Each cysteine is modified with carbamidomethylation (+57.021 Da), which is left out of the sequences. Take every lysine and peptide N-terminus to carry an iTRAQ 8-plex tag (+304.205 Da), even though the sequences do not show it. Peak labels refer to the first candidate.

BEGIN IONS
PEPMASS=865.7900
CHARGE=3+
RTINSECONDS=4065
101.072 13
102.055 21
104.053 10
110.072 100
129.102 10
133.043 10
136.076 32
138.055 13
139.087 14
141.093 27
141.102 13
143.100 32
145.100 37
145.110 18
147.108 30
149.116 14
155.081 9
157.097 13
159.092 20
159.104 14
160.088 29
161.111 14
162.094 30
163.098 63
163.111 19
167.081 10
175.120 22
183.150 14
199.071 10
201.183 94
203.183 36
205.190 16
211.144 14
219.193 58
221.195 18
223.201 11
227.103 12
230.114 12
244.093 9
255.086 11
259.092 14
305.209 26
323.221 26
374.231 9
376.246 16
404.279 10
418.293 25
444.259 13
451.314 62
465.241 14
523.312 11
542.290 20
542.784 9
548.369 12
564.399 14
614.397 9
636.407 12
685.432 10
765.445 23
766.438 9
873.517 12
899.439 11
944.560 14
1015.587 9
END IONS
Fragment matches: {"immonium E": 102.055, "y1": 175.120, "b1": 376.246, "b2": 523.312, "y6": 614.397, "b3": 636.407, "y7": 685.432, "b4": 765.445, "y9": 873.517, "y10": 944.560, "y11": 1015.587}
Peptide call: AFLEVNEEGSEAAASTAVVIAGR (confidence 90%)
PTMs: only the fixed ones
Chemical formula: C105[13C]7H183N30[15N]O39
Calculated monoisotopic mass: 2594.3495 Da
Matched intensity: 12%
Protein's organism: Homo sapiens
Neutral mass: 2594.348 Da
Order not shown by the fragments: V5-A12, S15-T16, V18-G22

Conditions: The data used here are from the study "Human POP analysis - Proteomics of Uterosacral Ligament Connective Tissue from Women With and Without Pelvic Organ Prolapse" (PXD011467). Sampled organism(s): Homo sapiens. Recorded for this sample: material: uterosacral ligament connective tissue. The digesting enzyme was trypsin. Data were collected on Q Exactive.